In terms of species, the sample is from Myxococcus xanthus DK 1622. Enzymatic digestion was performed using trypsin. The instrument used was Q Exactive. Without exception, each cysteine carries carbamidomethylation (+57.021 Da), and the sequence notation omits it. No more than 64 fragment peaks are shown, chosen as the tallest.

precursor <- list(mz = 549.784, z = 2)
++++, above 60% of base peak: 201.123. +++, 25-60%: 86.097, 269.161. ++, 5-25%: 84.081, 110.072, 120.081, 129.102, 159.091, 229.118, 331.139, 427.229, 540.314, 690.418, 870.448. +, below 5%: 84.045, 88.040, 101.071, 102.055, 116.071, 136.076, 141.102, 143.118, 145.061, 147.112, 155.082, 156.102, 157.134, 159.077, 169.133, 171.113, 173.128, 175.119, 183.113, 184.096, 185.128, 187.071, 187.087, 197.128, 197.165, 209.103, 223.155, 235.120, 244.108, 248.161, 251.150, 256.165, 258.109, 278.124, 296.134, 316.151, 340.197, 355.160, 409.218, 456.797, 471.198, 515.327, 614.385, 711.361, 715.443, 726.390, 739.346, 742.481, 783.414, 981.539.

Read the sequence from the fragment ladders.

Precursor m/z 549.784, charge 2+, neutral mass 1097.553 Da.

y ions in order from the C-terminus, measured from water plus a proton (19.018):
y2 269.161: +250.143 = perhaps H + L/I (order unknown)
y3 340.197: +71.036 = A
y4 427.229: +87.032 = S
y5 540.314: +113.085 = L/I
y6 726.390: +186.076 = W
y7 783.414: +57.024 = G
y8 870.448: +87.034 = S
From the end of the y ladder to the whole peptide (MH+): 228.11 = perhaps D + L/I, or E + V, or M + P (order unknown)

b ladder from the N-terminus, baseline proton = 1.007:
b2 229.118: +228.111 = perhaps D + L/I, or E + V, or M + P (order unknown)
b3 316.151: +87.033 = S

These steps get as far as [228.111]SGWLSA[250.143], leaving the gaps open. Mass does not tell L from I, so L stands for either.

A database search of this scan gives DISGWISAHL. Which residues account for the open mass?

228.111 Da is DI, whose residues add up to 228.111.
250.143 Da is HL, whose residues add up to 250.143.
Total: 1097.551 Da calculated, 1097.553 Da from the precursor.

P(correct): 99%
Interpreted peaks: immonium L/I (86.097); a1 (88.040); immonium H (110.072); SG internal (145.061); SA internal (159.077); immonium W (159.091); a2 (201.123); AH internal (209.103); b2 (229.118); GW internal (244.108); y2-H2O (251.150); y2 (269.161); SAH-H2O internal (278.124); SAH internal (296.134); b3 (316.151); SGW internal (331.139); y3 (340.197); b4-H2O (355.160); y4-H2O (409.218); y4 (427.229); y5 (540.314); y6 (726.390); y7 (783.414); y8 (870.448)